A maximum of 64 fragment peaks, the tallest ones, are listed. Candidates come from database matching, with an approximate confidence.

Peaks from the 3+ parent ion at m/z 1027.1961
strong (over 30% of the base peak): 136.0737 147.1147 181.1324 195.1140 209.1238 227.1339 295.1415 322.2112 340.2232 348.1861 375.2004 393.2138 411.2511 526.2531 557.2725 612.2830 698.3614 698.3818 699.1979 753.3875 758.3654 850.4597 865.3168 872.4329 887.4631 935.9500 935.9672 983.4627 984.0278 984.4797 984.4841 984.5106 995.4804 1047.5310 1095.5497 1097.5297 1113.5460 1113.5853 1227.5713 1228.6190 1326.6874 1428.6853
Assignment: [Delta:H(2)C(2)]-ISLASEASTNLPPPTFTVDQLTQFFSNK (toss-up)
Observed mass: 3078.566 Da
Ion assignments: 147.11 y1+ | 195.11 int PP | 209.12 b2-H2O+ | 227.13 b2+ | 295.14 int FF | 322.21 b3-H2O+ | 340.22 b3+ | 348.19 y3+ | 393.21 int PPPT | 411.25 b4+ | 698.38 b7+ | 983.46 b10-NH3+ | 984.03 y17++ | 984.48 b10-NH3+ isotope | 984.51 y8+ | 1095.55 b11-H2O+ | 1097.53 y19++ | 1113.59 b11+ | 1227.57 y10+ | 1326.69 y11+

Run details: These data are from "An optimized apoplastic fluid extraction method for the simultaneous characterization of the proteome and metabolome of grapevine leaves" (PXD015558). The sample material stems from Vitis vinifera. Sample conditions: material: leaf apoplastic fluid; extract: apoplastic proteins, methanol/ammonium acetate precipitated, in-gel trypsin digest. Proteins were proteolysed with trypsin. Tandem mass spectra were obtained on TripleTOF 6600.